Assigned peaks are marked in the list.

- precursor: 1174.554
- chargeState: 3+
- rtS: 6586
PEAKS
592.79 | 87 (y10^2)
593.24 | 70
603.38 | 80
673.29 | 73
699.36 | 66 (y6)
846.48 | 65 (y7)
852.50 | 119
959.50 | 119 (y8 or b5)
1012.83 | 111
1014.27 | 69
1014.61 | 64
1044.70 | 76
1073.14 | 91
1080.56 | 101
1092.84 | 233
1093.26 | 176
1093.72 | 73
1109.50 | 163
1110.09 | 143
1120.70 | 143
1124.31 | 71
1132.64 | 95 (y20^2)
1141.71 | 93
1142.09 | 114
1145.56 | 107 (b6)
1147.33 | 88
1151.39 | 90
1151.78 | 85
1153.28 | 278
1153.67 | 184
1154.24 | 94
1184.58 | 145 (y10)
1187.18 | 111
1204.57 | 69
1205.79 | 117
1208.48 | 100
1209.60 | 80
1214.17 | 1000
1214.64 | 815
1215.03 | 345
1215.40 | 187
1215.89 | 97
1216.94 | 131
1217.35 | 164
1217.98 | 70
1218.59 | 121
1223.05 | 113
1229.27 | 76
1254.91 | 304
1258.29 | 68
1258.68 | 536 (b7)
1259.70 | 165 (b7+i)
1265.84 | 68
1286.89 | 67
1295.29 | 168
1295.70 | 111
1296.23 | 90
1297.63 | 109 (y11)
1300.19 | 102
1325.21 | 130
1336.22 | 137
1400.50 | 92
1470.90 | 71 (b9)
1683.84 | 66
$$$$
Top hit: (+304.21)-MC(+57.02)SEFWLPDTFGYSAQLPQIM(+15.99)HGC(+57.02)GIR [0.90]
Modified residues: a TMTpro tag on the N-terminus, carbamidomethylation on C2, oxidation on M21 and carbamidomethylation on C24
Molecular formula: C150[13C]7H234N38[15N]2O44S4
Monoisotopic mass: 3520.6361 Da
Intensity explained: 17%
Cleavages seen: 7 of 26
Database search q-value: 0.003
Measured neutral mass: 3520.640 Da

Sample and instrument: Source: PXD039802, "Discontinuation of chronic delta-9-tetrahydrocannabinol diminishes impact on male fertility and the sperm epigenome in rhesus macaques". Sample from Macaca mulatta. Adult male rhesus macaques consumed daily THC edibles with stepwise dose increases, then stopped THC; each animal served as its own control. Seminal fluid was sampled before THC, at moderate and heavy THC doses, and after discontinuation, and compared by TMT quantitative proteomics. Recorded for this sample: run type: fraction series; material: seminal fluid; mixed conditions: pre-THC, moderate THC, heavy THC and post-discontinuation samples plus pooled reference. Enzymatic digestion was performed using trypsin. Acquisition was done on Orbitrap Fusion. Expect fragment mass errors of up to 0.5 m/z.